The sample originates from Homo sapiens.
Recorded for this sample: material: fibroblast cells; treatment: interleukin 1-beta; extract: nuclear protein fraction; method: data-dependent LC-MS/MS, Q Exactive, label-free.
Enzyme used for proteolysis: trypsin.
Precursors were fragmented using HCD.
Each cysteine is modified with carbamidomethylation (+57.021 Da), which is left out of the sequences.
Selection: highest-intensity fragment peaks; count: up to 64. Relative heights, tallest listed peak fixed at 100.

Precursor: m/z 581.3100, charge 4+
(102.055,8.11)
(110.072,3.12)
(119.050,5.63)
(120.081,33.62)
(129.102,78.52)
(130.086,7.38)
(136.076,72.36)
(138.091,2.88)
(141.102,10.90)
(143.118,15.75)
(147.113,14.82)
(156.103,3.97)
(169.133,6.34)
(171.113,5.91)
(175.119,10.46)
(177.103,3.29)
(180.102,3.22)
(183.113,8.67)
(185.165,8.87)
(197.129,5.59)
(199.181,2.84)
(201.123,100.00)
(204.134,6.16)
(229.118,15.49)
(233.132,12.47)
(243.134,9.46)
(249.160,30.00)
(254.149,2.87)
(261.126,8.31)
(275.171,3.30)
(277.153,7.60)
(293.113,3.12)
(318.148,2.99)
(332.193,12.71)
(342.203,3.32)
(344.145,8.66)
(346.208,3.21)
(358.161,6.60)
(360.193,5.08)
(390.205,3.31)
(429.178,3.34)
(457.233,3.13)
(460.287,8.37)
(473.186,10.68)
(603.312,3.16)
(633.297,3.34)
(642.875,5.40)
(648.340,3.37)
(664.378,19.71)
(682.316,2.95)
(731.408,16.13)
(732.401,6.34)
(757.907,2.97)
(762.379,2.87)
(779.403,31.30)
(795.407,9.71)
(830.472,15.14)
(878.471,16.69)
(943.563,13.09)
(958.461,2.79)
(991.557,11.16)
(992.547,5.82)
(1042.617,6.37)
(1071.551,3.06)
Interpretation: IYLKGFYEGIM(+15.99)LVDGFKGQK
Estimated confidence: secure
Mods: oxidation on M11
Chemical formula: C110H168N24O29S
Error: -0.9 ppm
Intensity explained: 49%
Backbone bonds with an ion: 10 of 19
Protein: Leucine--tRNA ligase, cytoplasmic (LARS1, Q9P2J5)
Residues: 467-486
Peak labels:
ion	m/z
imm(E)	102.055
imm(F)	120.081
y1-H2O	129.102
y1-NH3	130.086
imm(Y)	136.076
y2 2+	138.091
y1	147.113
a2	249.160
y2	275.171
b2	277.153
internal GIM(+15.99)	318.148
y3	332.193
internal M(+15.99)LV	360.193
y7 2+	390.205
y4	460.287
y6	664.378
y7-NH3	762.379
y7	779.403
y8	878.471
y9	991.557
b9	1071.551